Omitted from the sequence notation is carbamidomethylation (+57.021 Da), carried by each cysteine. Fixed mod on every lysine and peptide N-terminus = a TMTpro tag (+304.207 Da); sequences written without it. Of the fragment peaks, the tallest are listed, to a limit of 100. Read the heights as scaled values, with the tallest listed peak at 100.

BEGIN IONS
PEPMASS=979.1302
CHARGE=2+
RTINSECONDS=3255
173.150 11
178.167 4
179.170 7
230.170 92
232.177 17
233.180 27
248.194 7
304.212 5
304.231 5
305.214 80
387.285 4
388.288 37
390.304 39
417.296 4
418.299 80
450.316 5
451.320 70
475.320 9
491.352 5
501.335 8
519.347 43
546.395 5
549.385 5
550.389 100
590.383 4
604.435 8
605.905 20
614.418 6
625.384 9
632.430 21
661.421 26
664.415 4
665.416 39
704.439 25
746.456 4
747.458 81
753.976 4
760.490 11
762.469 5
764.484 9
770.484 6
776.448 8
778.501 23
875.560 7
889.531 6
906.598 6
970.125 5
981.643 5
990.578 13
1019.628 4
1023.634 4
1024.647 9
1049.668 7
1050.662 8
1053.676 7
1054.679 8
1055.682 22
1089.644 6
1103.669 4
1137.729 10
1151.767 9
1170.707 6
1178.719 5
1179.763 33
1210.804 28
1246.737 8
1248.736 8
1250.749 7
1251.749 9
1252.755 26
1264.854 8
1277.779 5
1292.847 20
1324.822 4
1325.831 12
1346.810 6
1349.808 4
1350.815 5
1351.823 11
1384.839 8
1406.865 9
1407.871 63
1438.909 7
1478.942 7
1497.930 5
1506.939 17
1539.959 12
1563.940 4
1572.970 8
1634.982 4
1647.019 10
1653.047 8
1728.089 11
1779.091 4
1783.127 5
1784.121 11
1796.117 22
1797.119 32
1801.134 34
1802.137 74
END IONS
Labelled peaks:
305.21  cleaved tag
390.30  a1
418.30  b1
451.32  y1
491.35  a2
501.34  b2-18
519.35  b2
546.40  int. KL
550.39  y2
590.38  b5^2
604.44  a3
605.91  y5^2
614.42  b3-18
632.43  b3
661.42  int. LDK
665.42  y3
704.44  b7^2
747.46  b4
753.98  b8^2
760.49  y4-18
762.47  int. TLDK
770.48  y8^2
776.45  int. DKLD
778.50  y4
970.13  precursor-18^2
1151.77  a5
1179.76  b5
1210.80  y5
1264.85  a6
1292.85  b6
1325.83  y6
1407.87  b7
1438.91  y7
1478.94  a8
1506.94  b8
1539.96  y8
Matches:
1) LTLDKLDVK (99%)
Molecular formula: C71[13C]21H160N14[15N]6O24; Mass error: +0.9 ppm; From protein: Phosphoglycerate kinase 1 (PGK1, P00558); Residues: 7-15; Order not shown by the fragments: none

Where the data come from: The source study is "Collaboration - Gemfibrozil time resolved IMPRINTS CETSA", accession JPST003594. Sample: Homo sapiens. Sample details: strain: PC3; fraction: 18. For digestion, trypsin was used. Data were collected with HCD fragmentation on Q Exactive.